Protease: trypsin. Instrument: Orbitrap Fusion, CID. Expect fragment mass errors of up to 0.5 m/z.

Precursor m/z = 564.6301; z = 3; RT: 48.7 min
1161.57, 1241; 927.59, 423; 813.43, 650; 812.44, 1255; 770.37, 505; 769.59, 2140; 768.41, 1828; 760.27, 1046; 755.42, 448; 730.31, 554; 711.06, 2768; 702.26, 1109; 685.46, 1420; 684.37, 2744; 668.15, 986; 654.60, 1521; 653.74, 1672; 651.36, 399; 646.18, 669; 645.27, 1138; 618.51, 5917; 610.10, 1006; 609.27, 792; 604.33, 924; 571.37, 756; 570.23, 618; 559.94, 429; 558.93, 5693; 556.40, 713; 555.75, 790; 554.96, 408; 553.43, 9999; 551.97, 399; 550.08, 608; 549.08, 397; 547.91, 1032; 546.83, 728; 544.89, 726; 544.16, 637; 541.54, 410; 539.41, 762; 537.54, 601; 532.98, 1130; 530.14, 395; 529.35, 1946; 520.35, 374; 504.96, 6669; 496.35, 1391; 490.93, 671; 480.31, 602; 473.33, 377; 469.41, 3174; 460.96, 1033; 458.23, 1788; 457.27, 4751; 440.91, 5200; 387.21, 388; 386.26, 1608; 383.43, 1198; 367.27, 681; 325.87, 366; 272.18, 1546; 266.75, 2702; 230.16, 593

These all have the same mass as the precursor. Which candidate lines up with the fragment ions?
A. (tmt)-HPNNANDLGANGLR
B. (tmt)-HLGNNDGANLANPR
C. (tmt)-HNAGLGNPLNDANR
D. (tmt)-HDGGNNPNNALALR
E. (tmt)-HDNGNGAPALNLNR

Answer: B, (tmt)-HLGNNDGANLANPR. b and y ions that find a matching peak: 5 for A, 20 for B, 5 for C, 6 for D and 7 for E.

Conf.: almost certain, 99%
Marked peaks: 272.18 (y2), 367.27 (b1), 383.43 (b5²⁺), 386.26 (y3), 387.21 (y3 13C), 440.91 (b6²⁺), 457.27 (y4), 458.23 (y4 13C), 469.41 (b7²⁺), 480.31 (b2), 504.96 (b8²⁺), 558.93 (p-H2O³⁺), 618.51 (b10²⁺), 651.36 (b4), 653.74 (b11²⁺), 684.37 (y6), 685.46 (y6 13C), 711.06 (b12²⁺), 755.42 (y7), 812.44 (y8), 813.43 (y8 13C), 927.59 (y9)